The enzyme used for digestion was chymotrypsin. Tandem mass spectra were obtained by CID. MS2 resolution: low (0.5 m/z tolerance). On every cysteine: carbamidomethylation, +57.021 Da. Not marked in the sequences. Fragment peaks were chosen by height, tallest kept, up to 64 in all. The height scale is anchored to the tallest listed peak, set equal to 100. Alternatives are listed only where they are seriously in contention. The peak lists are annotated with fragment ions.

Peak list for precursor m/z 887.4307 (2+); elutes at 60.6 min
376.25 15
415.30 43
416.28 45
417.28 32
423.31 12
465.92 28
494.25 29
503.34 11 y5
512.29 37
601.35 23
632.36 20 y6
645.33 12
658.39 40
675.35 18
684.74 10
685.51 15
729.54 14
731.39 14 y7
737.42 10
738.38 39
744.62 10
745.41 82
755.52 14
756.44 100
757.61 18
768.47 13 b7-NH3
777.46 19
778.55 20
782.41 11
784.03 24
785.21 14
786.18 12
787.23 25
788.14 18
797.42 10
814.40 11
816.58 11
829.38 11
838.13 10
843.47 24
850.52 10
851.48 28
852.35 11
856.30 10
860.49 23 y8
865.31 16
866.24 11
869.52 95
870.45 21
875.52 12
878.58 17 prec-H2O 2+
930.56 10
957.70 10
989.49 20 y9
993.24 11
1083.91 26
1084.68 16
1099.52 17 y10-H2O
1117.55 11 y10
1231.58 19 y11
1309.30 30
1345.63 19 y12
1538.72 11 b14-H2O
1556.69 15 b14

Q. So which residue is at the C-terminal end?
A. That is alanine (A).

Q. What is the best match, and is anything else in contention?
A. {"TVDLNNQEEVEDAVKA": "very high, 99%"}

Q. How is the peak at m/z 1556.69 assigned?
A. m/z 1556.69 is assigned as b14, that is, the first 14 residues (TVDLNNQEEVEDAV), charge 1+.

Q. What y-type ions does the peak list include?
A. y5, y6, y7, y8, y9, y10, y11 and y12.

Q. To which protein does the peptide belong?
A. Alpha-1,6-mannosylglycoprotein 6-beta-N-acetylglucosaminyltransferase A (MGAT5, Q09328), residues 578 to 593.